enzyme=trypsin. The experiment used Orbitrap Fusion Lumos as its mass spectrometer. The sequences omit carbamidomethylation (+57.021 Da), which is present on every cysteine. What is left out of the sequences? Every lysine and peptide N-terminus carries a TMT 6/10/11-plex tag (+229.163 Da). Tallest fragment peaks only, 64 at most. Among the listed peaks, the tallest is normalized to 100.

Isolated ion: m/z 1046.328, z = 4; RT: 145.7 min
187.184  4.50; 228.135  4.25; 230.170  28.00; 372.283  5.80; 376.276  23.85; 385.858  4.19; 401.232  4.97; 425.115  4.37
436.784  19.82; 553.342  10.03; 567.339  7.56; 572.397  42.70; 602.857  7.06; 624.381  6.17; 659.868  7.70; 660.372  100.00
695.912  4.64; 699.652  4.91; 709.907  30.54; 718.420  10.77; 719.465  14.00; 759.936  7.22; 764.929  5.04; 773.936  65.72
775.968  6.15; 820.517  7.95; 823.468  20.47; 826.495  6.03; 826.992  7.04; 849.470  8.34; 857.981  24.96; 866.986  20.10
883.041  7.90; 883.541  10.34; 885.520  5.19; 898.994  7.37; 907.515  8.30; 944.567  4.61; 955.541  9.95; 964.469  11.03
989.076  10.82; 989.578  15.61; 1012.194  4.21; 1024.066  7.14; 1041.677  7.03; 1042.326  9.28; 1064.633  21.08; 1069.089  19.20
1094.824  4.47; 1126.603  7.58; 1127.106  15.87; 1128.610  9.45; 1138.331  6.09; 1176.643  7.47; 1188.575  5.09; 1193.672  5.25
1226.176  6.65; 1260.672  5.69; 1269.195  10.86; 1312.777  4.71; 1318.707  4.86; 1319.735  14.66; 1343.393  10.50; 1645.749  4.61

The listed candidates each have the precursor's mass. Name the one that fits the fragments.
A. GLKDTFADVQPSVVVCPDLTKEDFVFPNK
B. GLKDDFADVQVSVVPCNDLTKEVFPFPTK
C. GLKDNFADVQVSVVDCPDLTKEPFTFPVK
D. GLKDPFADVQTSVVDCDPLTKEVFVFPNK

It's C: GLKDNFADVQVSVVDCPDLTKEPFTFPVK. b and y ions matched: 2 for A, 7 for B, 22 for C and 2 for D.

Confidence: near certain, 99%
Labelled peaks: y1 (376.276) | y3 (572.397) | y4 (719.465) | y5 (820.517) | y7 (1064.633) | y8 (1193.672) | y9^2+ (775.968) | y10^2+ (826.495) | y11^2+ (883.041) | y13^2+ (989.076) | y14^2+ (1069.089) | y15^2+ (1126.603) | y18^2+ (1269.195) | b4^2+ (436.784) | b6^2+ (567.339) | b7^2+ (602.857) | b8 (1319.735) | b8^2+ (660.372) | b9^2+ (709.907) | b10^2+ (773.936) | b11^2+ (823.468) | b12^2+ (866.986) | y8-NH3 (1176.643) | y18-NH3^2+ (1260.672) | b10-H2O^2+ (764.929) | b12-H2O^2+ (857.981) | b13-H2O^2+ (907.515) | a2 (372.283) | int VQ (228.135) | intact tag (230.170) | y10^2+ isotope (826.992) | y11^2+ isotope (883.541) | y13^2+ isotope (989.578) | y15^2+ isotope (1127.106)